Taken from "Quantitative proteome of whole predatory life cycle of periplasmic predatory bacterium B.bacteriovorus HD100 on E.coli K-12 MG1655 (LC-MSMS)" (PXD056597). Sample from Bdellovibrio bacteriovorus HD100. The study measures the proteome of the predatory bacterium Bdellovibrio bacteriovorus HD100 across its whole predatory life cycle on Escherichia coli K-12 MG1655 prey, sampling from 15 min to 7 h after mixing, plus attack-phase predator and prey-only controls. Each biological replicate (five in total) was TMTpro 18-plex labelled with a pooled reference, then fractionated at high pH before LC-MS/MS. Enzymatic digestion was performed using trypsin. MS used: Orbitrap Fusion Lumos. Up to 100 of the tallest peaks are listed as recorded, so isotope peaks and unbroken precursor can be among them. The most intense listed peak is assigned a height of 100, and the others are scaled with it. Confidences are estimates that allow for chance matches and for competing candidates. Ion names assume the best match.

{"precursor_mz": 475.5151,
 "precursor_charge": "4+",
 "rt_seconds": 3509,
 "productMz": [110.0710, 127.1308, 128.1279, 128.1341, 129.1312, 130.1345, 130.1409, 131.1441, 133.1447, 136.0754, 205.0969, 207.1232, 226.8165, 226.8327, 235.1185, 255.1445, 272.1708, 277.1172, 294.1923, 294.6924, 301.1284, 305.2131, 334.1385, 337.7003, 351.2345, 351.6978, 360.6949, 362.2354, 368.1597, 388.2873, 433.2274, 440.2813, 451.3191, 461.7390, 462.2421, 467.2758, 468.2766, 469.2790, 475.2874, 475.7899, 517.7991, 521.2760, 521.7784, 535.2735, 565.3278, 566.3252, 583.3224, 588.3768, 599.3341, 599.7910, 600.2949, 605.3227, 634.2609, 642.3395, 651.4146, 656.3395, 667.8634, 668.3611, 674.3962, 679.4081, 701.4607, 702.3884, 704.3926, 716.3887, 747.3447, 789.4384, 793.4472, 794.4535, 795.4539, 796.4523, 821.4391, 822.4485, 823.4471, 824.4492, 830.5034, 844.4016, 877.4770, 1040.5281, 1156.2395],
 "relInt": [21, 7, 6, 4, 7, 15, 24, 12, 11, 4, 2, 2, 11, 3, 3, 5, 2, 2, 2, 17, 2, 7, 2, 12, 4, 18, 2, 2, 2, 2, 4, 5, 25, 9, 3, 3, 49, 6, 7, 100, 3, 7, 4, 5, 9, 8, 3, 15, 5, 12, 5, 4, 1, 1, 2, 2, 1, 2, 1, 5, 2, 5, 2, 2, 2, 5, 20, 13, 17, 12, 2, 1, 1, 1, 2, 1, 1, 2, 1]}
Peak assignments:
imm H: 110.0710
tag reporter: 127.1308
tag reporter: 128.1279
tag reporter: 128.1341
tag reporter: 129.1312
tag reporter: 130.1345
tag reporter: 130.1409
tag reporter: 131.1441
tag reporter: 133.1447
imm Y: 136.0754
internal GF: 205.0969
internal PH-CO: 207.1232
internal PH: 235.1185
internal FE: 277.1172
y2++: 294.6924
internal HY: 301.1284
cleaved tag: 305.2131
internal GFE: 334.1385
y3++: 351.2345
b3++: 351.6978
internal YGF: 368.1597
b4++: 433.2274
a1: 440.2813
y1: 451.3191
b5++: 461.7390
b5++ isotope: 462.2421
b1: 468.2766
b1 isotope: 469.2790
y6++: 517.7991
b6++: 535.2735
b2: 565.3278
y2: 588.3768
y7++: 599.3341
b7++: 599.7910
b7++ isotope: 600.2949
b8++: 656.3395
y8++: 667.8634
y8++ isotope: 668.3611
a3: 674.3962
y3: 701.4607
b3: 702.3884
y9++: 716.3887
y4: 830.5034
Best match: (tmtpro)-YPHYGFEIHK(tmtpro)
Conf.: firm
Close rivals: -
Matched intensity: 56%; Backbone bonds with an ion: 9 of 9; Protein: Ribonuclease HII (rnhB, Q6MLA0); Observed mass: 1898.031 Da; Order not fixed by the main ion series: none